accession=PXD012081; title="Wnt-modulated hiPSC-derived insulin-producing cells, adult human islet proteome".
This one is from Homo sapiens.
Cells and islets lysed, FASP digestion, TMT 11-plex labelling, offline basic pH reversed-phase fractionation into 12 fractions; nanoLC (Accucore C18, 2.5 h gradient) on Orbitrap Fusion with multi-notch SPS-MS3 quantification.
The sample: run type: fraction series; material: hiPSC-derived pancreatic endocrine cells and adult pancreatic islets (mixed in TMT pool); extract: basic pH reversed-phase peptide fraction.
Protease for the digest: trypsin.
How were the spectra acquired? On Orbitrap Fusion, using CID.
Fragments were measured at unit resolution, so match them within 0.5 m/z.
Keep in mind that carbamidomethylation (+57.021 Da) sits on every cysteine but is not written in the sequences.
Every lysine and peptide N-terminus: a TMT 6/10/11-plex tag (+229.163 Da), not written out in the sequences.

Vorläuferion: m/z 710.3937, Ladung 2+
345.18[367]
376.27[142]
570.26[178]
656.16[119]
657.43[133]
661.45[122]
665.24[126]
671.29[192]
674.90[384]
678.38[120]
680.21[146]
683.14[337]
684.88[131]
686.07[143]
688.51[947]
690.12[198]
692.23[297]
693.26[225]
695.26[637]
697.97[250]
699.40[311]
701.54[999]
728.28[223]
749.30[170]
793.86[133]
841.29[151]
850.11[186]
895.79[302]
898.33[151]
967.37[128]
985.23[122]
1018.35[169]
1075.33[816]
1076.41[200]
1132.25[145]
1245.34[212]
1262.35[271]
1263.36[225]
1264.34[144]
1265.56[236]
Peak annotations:
mz,ion
345.18,b1
570.26,b4
671.29,b5
692.23,y6
701.54,parent-H2O(2+)
728.28,b6
749.30,y7
841.29,b7
850.11,y8
898.33,b8
967.37,b9-H2O
985.23,b9
1018.35,y10
1075.33,y11
1076.41,y11 iso1
1132.25,b10
1245.34,b11
Top candidate: DGPATGLGSFLR (confidence 99%)
Modifications: only the fixed ones; Formula: C60[13C]4H103N16[15N]O19; Monoisotopic mass: 1418.7721 Da; Error: +0.5 ppm; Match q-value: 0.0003; Observed mass: 1418.773 Da; Order taken from the database: P3-A4